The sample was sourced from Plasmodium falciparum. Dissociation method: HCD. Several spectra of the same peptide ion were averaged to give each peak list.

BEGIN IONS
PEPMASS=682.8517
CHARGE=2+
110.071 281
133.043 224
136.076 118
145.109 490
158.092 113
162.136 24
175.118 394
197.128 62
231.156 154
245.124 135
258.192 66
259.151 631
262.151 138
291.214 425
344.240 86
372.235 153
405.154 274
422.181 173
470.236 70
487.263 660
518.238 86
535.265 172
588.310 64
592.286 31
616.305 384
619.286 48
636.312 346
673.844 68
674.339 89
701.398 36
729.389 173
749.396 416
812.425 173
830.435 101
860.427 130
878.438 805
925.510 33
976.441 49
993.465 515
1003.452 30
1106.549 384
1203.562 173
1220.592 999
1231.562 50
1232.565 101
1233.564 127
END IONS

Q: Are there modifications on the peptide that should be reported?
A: Yes, an iTRAQ 4-plex tag on the N-terminus and carbamidomethylation on C8.

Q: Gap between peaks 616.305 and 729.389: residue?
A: The gap amounts to 113.084; the matching residue is leucine or isoleucine (L/I) at residue mass 113.084.

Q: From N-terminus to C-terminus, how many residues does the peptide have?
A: Residues: 10.

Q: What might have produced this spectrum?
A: [+144.1021]-NLDELTLC[+57.0215]SR
Posterior probability: 99%

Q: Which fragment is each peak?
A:
- 175.118: y1
- 262.151: y2
- 422.181: y3
- 535.265: y4
- 636.312: y5
- 749.396: y6
- 878.438: y7
- 993.465: y8
- 1106.549: y9
- 259.151: b1
- 372.235: b2
- 487.263: b3
- 616.305: b4
- 729.389: b5
- 830.435: b6
- 158.092: y1-NH3
- 245.124: y2-NH3
- 405.154: y3-NH3
- 518.238: y4-NH3
- 619.286: y5-NH3
- 860.427: y7-H2O
- 976.441: y8-NH3
- 470.236: b3-NH3
- 812.425: b6-H2O
- 925.510: b7-H2O
- 231.156: a1
- 344.240: a2
- 588.310: a4
- 701.398: a5
- 673.844: parent-H2O 2+
- 674.339: parent-NH3 2+
- 133.043: Imm-C(cam)
- 145.109: intact tag

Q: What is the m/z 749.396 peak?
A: m/z 749.396 represents y6, namely the last 6 residues (LTLCSR), charge 1+.

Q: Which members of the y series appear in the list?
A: y1, y2, y3, y4, y5, y6, y7, y8 and y9.

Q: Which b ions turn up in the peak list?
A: b1, b2, b3, b4, b5 and b6.